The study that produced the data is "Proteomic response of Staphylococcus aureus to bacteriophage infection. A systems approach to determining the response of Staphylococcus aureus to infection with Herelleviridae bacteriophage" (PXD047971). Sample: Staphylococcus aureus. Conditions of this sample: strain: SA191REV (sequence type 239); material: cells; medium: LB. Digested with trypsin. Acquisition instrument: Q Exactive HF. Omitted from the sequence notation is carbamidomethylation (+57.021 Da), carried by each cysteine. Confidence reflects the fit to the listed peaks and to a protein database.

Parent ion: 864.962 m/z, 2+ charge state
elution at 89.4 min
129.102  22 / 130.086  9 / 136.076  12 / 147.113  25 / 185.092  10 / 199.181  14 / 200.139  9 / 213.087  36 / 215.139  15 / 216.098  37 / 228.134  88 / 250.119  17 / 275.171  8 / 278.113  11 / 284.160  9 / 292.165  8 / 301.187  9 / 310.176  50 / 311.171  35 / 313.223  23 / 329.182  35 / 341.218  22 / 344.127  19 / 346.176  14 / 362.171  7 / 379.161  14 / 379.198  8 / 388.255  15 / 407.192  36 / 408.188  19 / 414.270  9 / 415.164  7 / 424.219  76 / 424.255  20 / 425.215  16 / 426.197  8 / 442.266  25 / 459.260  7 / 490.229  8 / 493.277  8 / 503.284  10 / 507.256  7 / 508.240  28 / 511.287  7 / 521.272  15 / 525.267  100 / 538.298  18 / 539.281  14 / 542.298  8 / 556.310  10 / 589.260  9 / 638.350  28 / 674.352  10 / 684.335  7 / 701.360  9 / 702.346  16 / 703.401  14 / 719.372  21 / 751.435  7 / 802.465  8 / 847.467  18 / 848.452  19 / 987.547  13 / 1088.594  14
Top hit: LIPDMATGQVSIDLGAK [strong, 90%]
Modified residues: none
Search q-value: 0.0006
Specificity: one end was not made by the enzyme
Ions assigned: y1 at 147.113, y1-H2O at 129.102, y4 at 388.255, y7 at 703.401, y11 at 1088.594, a2 at 199.181, y10 at 987.547, y5 at 503.284, y1-NH3 at 130.086, y2-H2O at 200.139, y3 at 275.171, y8 at 802.465